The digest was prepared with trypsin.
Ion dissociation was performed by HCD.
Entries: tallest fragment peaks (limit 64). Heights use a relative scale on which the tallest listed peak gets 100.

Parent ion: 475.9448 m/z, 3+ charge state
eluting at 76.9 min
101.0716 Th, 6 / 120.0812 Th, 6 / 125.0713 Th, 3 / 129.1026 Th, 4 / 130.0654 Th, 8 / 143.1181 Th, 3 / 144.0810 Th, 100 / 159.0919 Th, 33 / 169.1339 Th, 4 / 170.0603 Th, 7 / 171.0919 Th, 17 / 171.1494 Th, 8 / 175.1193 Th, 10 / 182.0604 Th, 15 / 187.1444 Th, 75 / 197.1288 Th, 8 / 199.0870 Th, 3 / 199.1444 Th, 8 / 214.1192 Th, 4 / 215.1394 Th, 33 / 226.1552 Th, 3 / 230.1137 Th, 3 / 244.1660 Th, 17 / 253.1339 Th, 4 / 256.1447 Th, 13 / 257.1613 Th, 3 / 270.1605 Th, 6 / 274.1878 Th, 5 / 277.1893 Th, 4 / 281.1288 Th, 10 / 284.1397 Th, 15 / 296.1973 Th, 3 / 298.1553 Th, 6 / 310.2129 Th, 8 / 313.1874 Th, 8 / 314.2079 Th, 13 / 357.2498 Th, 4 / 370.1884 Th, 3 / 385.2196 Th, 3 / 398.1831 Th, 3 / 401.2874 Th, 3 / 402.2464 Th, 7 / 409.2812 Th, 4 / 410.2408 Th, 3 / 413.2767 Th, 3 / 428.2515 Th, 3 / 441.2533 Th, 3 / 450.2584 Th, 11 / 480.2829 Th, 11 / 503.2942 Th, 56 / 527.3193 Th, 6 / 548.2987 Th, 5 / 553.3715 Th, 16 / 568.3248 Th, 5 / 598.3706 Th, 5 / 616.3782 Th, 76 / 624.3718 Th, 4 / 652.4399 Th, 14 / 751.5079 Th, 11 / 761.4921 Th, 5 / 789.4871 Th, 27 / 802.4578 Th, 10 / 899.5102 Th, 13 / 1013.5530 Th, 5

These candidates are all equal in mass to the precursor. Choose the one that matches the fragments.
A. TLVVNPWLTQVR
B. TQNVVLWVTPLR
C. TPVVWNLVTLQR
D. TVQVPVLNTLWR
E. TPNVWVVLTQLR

TLVVNPWLTQVR, candidate A. Matched b and y ions per candidate: 14 for A, 2 for B, 2 for C, 4 for D and 1 for E.

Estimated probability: 0.99
Interpreted peaks: 616.38 y5, 187.14 a2, 503.29 y4, 215.14 b2, 159.09 imm. W, 284.14 internal PW, 899.51 y7, 256.14 internal PW-CO, 314.21 b3, 450.26 y7 2+, 175.12 y1, 802.46 y6, 171.15 internal VV-CO, 313.19 internal VVN, 199.14 internal VV, 197.13 b2-H2O, 402.25 y3, 101.07 imm. Q, 527.32 b5, 598.37 y5-H2O, 274.19 y2, 1013.55 y8, 548.30 y9-NH3 2+, 624.37 b6, 214.12 internal VN, 413.28 b4, 296.20 b3-H2O, 230.11 internal TQ, 441.25 y7-H2O 2+, 410.24 internal VVNP, 257.16 y2-NH3, 398.18 internal NPW, 385.22 y3-NH3